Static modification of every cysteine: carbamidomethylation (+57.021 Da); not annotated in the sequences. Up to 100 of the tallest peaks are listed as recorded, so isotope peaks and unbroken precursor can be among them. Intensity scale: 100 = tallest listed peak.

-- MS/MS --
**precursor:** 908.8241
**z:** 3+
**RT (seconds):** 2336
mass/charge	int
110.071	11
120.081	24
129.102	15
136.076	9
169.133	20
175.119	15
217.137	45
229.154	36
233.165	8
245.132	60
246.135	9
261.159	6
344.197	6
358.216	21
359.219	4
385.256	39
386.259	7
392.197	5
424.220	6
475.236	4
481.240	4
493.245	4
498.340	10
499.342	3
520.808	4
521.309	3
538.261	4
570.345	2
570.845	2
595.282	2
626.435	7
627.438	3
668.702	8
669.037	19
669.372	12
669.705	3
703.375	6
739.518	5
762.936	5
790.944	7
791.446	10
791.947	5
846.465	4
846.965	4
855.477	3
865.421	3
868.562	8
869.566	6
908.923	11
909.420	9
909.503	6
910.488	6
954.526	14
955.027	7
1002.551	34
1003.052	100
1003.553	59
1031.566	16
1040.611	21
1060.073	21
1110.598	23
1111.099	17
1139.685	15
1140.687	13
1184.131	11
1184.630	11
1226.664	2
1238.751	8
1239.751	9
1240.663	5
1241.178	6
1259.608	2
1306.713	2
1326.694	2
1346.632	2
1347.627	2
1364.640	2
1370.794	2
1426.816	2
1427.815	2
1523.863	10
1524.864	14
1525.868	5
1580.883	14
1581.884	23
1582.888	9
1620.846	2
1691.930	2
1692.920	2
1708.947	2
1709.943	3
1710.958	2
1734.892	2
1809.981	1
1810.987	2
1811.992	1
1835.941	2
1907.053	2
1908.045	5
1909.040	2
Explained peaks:
175.12: y1+
385.26: y3+
498.34: y4+
626.44: y5+
739.52: y6+
868.56: y7+
1040.61: y9+
520.81: y9++
1139.69: y10+
570.35: y10++
1238.75: y11+
1426.82: y13+
1523.86: y14+
1580.88: y15+
790.94: y15++
1709.94: y16+
855.48: y16++
1810.99: y17+
1908.05: y18+
954.53: y18++
1003.05: y19++
1031.57: y20++
1060.07: y21++
1110.60: y22++
1184.13: y23++
1240.66: y24++
245.13: b2+
358.22: b3+
1691.93: y16-H2O+
1692.92: y16-NH3+
846.47: y16-H2O++
217.14: a2+
233.17: internal LF-CO
261.16: internal LF
493.25: internal MLFT
120.08: F immonium
246.14: b2+ isotope
359.22: b3+ isotope
386.26: y3+ isotope
499.34: y4+ isotope
521.31: y9++ isotope
570.85: y10++ isotope
627.44: y5+ isotope
791.45: y15++ isotope
791.95: y15++ 2nd isotope
846.97: y16-H2O++ isotope
869.57: y7+ isotope
955.03: y18++ isotope
1003.55: y19++ isotope
1111.10: y22++ isotope
1140.69: y10+ isotope
1184.63: y23++ isotope
1239.75: y11+ isotope
1427.82: y13+ isotope
1524.86: y14+ isotope
1525.87: y14+ 2nd isotope
1581.88: y15+ isotope
1582.89: y15+ 2nd isotope
1710.96: y16+ isotope
1811.99: y17+ isotope
1909.04: y18+ isotope
Top candidate: IMLFTGGPPTQ[Deamidated]GPGMVVGDELKIPIR
Confidence: 0.85
Could also be: something else (0.15)
Modified residues: deamidation on Q11
Elemental formula: C123H202N30O35S2
Monoisotopic mass: 2723.4390 Da
Neutral mass: 2723.450 Da
Order taken from the database: I1-M2, G14-M15, G18-D19, P24-I25

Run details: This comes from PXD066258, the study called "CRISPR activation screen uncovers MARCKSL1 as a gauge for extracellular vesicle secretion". The sample was sourced from Homo sapiens. Digest: trypsin. The method of fragmentation was HCD.